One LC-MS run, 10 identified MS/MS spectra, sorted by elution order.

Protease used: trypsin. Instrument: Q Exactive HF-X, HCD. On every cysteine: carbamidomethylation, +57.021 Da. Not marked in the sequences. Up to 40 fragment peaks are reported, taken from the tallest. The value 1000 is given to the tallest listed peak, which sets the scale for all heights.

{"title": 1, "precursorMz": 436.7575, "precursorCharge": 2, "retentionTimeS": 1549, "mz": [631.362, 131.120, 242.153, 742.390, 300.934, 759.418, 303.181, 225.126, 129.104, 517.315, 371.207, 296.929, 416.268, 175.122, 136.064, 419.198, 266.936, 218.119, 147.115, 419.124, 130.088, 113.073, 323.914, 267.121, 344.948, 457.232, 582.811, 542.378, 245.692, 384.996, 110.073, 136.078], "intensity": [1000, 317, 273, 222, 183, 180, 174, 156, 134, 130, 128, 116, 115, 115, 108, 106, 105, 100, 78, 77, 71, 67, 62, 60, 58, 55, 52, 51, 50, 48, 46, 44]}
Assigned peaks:
- y1, 175.12
- y2, 303.18
- y3, 416.27
- y4, 517.32
- y5, 631.36
- y6, 759.42
- b2, 242.15
- y6-17, 742.39
- y6-18^2, 371.21
- b2-17, 225.13
Ranked matches:
#1 LQNTIQR - 99%

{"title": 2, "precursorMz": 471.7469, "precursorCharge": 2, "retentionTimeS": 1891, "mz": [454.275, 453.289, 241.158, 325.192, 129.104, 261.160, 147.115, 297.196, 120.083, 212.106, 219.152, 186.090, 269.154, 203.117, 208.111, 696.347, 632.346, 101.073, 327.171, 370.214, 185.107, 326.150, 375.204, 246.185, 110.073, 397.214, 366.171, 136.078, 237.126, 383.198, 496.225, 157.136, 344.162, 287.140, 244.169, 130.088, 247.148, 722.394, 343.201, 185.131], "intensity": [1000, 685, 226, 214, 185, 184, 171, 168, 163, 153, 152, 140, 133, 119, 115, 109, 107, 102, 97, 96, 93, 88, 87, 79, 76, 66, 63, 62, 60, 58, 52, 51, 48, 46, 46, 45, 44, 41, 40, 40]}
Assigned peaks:
- y4, 496.23
- y6, 696.35
- b2, 247.15
- a2, 219.15
- immonium F, 120.08
Ranked matches:
#1 FVTVSSM(+15.99)R - 90%

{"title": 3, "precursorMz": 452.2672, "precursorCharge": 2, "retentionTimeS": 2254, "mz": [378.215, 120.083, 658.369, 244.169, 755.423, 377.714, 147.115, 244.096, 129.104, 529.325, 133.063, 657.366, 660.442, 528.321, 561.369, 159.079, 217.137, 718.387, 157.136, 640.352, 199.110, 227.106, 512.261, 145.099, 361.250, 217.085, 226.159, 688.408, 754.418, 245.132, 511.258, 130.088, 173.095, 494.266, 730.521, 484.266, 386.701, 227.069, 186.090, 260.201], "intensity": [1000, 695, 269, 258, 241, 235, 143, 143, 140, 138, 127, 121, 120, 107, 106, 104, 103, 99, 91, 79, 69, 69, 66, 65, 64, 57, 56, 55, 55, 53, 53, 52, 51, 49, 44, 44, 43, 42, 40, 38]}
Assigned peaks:
- y1, 147.12
- y2, 260.20
- y3, 361.25
- y5, 561.37
- y6, 660.44
- b2, 244.10
- y1-18, 129.10
- y1-17, 130.09
- b2-17, 227.07
Ranked matches:
#1 DQVTVTLK - 90%

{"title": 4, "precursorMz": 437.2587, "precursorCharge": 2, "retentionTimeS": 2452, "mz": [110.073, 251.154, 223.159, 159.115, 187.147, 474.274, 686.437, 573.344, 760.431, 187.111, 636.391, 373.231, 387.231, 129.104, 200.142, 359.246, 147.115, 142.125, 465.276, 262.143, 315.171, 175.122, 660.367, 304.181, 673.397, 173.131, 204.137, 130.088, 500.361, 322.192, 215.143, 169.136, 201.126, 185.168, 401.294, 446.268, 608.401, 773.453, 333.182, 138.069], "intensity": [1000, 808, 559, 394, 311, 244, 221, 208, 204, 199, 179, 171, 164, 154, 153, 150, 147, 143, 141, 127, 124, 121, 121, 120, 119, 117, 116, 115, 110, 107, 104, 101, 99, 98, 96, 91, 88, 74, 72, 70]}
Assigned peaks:
- y1, 147.12
- y2, 204.14
- y3, 333.18
- y4, 446.27
- y6, 673.40
- y7, 760.43
- b2, 201.13
- b3, 315.17
- y1-18, 129.10
- y1-17, 130.09
- y2-17, 187.11
- a2, 173.13
Ranked matches:
#1 LSNLLEGK - 90%

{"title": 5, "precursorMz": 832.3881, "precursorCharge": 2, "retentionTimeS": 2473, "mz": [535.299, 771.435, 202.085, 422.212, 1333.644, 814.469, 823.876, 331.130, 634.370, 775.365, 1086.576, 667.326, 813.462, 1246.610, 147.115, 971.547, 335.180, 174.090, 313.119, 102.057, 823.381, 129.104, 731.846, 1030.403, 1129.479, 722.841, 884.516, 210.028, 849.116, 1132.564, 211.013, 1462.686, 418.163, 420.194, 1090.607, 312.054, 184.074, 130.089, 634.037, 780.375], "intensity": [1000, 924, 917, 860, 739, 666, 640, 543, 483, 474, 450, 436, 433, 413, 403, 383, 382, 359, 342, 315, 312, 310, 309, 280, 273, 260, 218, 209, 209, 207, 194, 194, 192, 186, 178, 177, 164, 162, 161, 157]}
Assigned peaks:
- y1, 147.12
- y3, 335.18
- y4, 422.21
- y5, 535.30
- y6, 634.37
- y7, 771.44
- y8, 884.52
- y9, 971.55
- y10, 1086.58
- y11, 1246.61
- y12, 1333.64
- y12^2, 667.33
- y13, 1462.69
- y13^2, 731.85
- y14^2, 775.37
- b2, 202.09
- b3, 331.13
- b4, 418.16
- b9, 1030.40
- b10, 1129.48
- y1-18, 129.10
- y1-17, 130.09
- y13-18^2, 722.84
- b2-18, 184.07
- b3-18, 313.12
- a2, 174.09
- precursor-18^2, 823.38
- precursor-17^2, 823.88
- immonium E, 102.06
Ranked matches:
#1 NSESCDSIHVLSGMK - 99%

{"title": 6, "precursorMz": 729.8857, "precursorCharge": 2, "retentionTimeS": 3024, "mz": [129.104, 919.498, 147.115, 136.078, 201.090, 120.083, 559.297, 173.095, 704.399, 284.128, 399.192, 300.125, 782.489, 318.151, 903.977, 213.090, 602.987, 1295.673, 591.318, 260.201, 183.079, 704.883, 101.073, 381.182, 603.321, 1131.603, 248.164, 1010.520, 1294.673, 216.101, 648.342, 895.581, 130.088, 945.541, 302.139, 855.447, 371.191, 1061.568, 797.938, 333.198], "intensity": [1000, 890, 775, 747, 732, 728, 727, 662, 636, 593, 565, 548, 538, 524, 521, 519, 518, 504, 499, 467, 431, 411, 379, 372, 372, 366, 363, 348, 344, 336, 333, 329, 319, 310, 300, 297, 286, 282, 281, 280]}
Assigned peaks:
- y1, 147.12
- y2, 333.20
- y4, 559.30
- y8, 1010.52
- y1-17, 130.09
- immonium F, 120.08
Ranked matches:
#1 STFLNSLHPEWK - 90%

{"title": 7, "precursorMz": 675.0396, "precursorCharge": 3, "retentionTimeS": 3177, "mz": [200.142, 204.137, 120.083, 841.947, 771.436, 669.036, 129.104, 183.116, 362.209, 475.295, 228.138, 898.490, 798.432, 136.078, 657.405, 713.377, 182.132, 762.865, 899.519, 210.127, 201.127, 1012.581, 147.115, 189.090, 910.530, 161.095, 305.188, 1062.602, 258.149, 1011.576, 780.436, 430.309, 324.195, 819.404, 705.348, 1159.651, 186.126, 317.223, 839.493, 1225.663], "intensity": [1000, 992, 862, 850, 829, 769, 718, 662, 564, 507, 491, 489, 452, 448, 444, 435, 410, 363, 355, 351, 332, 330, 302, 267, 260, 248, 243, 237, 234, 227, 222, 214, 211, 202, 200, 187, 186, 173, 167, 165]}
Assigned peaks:
- y1, 147.12
- y2, 204.14
- y3, 317.22
- y4, 430.31
- y7, 771.44
- y9, 1062.60
- y10, 1225.66
- y12^2, 713.38
- y15^2, 841.95
- y16^2, 898.49
- b2, 228.14
- y1-18, 129.10
- y2-18, 186.13
- b2-18, 210.13
- b3-17, 324.20
- b8-18, 780.44
- a2, 200.14
- precursor-18^3, 669.04
- int(IS-18), 183.12
- int(IS), 201.13
- int(ISG), 258.15
- immonium Y, 136.08
Ranked matches:
#1 QVISGIAEYYKPEDLIGK - 99%

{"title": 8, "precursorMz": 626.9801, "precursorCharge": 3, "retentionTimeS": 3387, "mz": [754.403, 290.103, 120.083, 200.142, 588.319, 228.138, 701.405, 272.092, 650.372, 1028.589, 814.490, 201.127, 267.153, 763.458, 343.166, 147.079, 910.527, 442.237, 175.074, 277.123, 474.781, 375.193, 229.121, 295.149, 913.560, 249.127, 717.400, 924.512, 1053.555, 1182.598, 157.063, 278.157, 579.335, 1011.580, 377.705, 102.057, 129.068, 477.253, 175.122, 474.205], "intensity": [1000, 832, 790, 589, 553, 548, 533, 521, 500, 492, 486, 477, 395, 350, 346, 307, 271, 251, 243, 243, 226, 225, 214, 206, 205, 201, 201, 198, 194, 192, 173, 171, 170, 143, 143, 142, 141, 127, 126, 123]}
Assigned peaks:
- y2, 278.16
- y6, 754.40
- y6^2, 377.71
- y8, 924.51
- y9, 1053.56
- y10, 1182.60
- b2, 175.07
- b3, 290.10
- b2-18, 157.06
- b3-18, 272.09
- a2, 147.08
- int(PHIE), 477.25
- immonium E, 102.06
- immonium F, 120.08
Ranked matches:
#1 SSDIFFEEGIPHIEMK - 90%
Probably co-isolated: NGATFIAASFVR, 2+, precursor 627.34. Ions: y1 175.12, y5 579.34, y6 650.37, y7 763.46, y8 910.53, y9 1011.58

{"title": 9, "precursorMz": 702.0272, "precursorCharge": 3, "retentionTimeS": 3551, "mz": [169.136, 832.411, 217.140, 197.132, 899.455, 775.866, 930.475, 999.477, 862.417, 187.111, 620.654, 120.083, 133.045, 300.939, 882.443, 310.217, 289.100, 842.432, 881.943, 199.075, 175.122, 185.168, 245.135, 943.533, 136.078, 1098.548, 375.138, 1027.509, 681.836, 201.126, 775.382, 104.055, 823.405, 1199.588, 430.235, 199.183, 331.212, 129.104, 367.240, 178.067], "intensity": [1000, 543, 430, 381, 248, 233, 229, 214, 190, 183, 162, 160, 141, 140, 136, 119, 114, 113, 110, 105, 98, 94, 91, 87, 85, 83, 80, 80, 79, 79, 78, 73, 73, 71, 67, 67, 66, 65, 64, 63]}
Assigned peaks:
- y1, 175.12
- y3, 331.21
- y6, 775.38
- y7, 862.42
- y8, 999.48
- y9, 1098.55
- y10, 1199.59
- y11^2, 681.84
- y13^2, 775.87
- y14^2, 832.41
- y15^2, 881.94
- y16^2, 930.48
- y16^3, 620.65
- b2, 245.14
- y14-18^2, 823.41
- a2, 217.14
- int(PV-28), 169.14
- int(PV), 197.13
- int(TV), 201.13
- int(PVL), 310.22
- int(PVLG), 367.24
- immonium M, 104.06
- immonium Y, 136.08
- y15^2 iso1, 882.44
Ranked matches:
#1 LMPVLGMYTVHSWEEGVR - 99%

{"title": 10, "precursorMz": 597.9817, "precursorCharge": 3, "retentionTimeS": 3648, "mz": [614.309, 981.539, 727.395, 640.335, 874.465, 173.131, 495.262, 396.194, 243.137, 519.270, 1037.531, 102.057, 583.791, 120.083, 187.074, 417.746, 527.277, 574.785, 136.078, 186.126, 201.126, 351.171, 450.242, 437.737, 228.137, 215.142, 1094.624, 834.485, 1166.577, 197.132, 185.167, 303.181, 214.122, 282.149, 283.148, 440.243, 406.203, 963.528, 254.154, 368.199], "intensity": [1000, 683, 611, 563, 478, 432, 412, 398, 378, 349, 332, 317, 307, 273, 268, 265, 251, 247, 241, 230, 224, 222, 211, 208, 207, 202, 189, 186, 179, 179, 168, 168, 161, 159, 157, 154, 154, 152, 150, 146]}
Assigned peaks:
- y3, 303.18
- y4, 440.24
- y5, 527.28
- y6, 614.31
- y7, 727.40
- y8, 874.47
- y8^2, 437.74
- y9, 1037.53
- y9^2, 519.27
- y10, 1166.58
- y10^2, 583.79
- y11^2, 640.34
- b2, 187.07
- y10-18^2, 574.79
- b3-18, 282.15
- b4-18, 396.19
- b5-18, 495.26
- a1, 102.06
- int(IS-28), 173.13
- int(NV-28), 186.13
- int(IS), 201.13
- int(NV), 214.12
- int(LE-28), 215.14
- int(LN), 228.14
- int(LE), 243.14
- int(LEY), 406.20
- immonium F, 120.08
- immonium Y, 136.08
Ranked matches:
#1 EGLNVLEYFISSHGAR - 99%